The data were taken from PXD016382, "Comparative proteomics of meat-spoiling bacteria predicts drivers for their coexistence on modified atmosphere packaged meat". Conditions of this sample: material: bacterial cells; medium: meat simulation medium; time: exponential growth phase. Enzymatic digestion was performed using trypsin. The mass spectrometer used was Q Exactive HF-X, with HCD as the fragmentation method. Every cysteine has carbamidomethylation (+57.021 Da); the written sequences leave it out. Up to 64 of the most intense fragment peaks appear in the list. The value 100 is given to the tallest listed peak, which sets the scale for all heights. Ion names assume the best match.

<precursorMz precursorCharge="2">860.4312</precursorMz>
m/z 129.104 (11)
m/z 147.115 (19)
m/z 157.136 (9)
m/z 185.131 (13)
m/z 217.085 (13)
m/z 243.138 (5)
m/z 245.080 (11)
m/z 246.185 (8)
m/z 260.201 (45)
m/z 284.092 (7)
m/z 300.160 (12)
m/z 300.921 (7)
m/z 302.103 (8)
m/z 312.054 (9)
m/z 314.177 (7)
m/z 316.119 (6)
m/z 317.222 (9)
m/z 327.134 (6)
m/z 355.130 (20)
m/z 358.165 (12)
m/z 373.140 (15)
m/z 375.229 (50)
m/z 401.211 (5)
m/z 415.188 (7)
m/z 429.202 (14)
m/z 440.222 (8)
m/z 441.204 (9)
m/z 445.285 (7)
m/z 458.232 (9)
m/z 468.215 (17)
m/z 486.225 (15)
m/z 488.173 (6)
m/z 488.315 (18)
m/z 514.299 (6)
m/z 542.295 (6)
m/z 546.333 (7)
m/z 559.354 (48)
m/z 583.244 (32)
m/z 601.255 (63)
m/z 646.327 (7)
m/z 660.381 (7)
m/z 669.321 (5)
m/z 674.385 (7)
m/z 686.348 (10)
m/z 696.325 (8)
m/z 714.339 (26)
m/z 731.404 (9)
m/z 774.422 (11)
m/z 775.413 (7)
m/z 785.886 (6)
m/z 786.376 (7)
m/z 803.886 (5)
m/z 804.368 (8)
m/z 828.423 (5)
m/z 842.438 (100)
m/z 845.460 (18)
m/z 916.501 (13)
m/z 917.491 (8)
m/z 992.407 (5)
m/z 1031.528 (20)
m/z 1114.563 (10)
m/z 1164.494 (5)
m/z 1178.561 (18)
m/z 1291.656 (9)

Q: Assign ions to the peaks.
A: y1+ 147.115, y2+ 246.185, y3+ 317.222, y5+ 445.285, y6+ 546.333, y7+ 660.381, y8+ 774.422, y9+ 845.460, y10+ 916.501, y11+ 1031.528, y12+ 1178.561, y13+ 1291.656, y13++ 646.327, y16++ 803.886, b2+ 185.131, b3+ 300.160, b4+ 429.202, b5+ 542.295, y1-H2O+ 129.104, y12-CH4SO+ 1114.563, a2+ 157.136, a4+ 401.211, precursor-CH4SO++ 828.423, AN[Deamidated]E internal 316.119, N[Deamidated]EI internal 358.165

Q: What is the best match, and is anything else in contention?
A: LAN[Deamidated]EIM[Oxidation]DAANNTGAAVK, probability 0.99